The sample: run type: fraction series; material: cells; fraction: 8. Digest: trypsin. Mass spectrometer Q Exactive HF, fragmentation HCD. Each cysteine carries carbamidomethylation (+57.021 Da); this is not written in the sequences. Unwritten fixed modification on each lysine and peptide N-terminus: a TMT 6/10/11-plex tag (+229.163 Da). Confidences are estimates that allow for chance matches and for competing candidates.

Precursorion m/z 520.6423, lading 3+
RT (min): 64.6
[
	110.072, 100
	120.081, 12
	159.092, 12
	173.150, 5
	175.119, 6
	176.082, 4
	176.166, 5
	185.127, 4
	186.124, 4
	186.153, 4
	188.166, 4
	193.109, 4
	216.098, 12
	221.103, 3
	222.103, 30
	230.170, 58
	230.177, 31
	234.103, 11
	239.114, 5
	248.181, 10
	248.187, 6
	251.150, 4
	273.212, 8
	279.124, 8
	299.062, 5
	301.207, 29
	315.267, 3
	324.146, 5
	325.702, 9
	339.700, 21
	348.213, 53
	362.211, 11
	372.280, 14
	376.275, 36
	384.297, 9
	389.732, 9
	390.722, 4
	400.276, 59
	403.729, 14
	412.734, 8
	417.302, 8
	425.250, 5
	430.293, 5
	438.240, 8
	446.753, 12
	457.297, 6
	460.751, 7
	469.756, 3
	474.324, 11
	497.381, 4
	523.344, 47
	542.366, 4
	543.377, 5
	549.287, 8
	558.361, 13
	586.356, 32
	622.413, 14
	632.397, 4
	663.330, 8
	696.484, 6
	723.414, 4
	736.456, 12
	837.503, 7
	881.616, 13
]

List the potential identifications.
AVWHTNVFK
Assignment confidence: 99%

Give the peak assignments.
110.072: immonium H, 120.081: immonium F, 159.092: immonium W, 216.098: internal TN, 221.103: internal HT-H2O, 230.170: whole tag, 239.114: internal HT, 273.212: a(1), 301.207: b(1), 324.146: internal WH, 362.211: b(4)++, 372.280: a(2), 376.275: y(1), 400.276: b(2), 403.729: b(5)-H2O++, 412.734: b(5)++, 460.751: b(6)-H2O++, 469.756: b(6)++, 523.344: y(2), 558.361: a(3), 586.356: b(3), 622.413: y(3), 723.414: b(4), 736.456: y(4), 837.503: y(5)

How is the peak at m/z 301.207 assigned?
The annotation at m/z 301.207 is b(1), which stands for the first residue (A), charge 1+.